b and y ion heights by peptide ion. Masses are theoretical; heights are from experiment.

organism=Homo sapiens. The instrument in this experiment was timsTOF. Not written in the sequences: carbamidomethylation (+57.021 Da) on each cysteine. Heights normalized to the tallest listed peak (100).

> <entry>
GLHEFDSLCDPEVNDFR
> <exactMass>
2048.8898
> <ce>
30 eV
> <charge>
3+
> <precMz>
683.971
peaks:
322.187;16(y2) 393.674;28(b7++) 437.214;31(y3) 438.714;69(y7++) 450.217;28(b8++) 496.228;67(y8++)
530.232;54(b9++) 551.257;30(y4) 576.243;27(y9++) 584.283;32(b5) 587.745;27(b10++) 632.785;52(y10++)
636.272;40(b11++) 650.326;45(y5) 699.310;29(b6) 700.793;45(b12++) 750.327;32(b13++) 779.368;37(y6)
786.342;55(b7) 876.421;100(y7) 899.426;37(b8) 991.448;32(y8) 1059.456;53(b9) 1151.479;43(y9)
1174.483;61(b10) 1400.579;18(b12)
END

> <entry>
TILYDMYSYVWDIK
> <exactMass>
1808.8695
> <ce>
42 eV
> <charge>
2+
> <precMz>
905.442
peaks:
215.139;24(b2) 260.197;53(y2) 328.223;54(b3) 375.224;43(y3) 491.286;53(b4) 561.303;100(y4)
606.313;28(b5) 660.372;66(y5) 737.354;64(b6) 823.435;47(y6) 900.417;23(b7) 910.467;39(y7)
987.449;21(b8) 1073.530;32(y8) 1204.571;28(y9) 1319.598;72(y10) 1482.661;65(y11) 1595.745;30(y12)
END

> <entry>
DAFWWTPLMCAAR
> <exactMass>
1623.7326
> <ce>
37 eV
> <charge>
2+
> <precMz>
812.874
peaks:
334.140;65(b3) 520.219;100(b4) 608.264;61(y5) 721.348;63(y6) 818.401;80(y7) 919.449;57(y8)
1105.528;67(y9)
END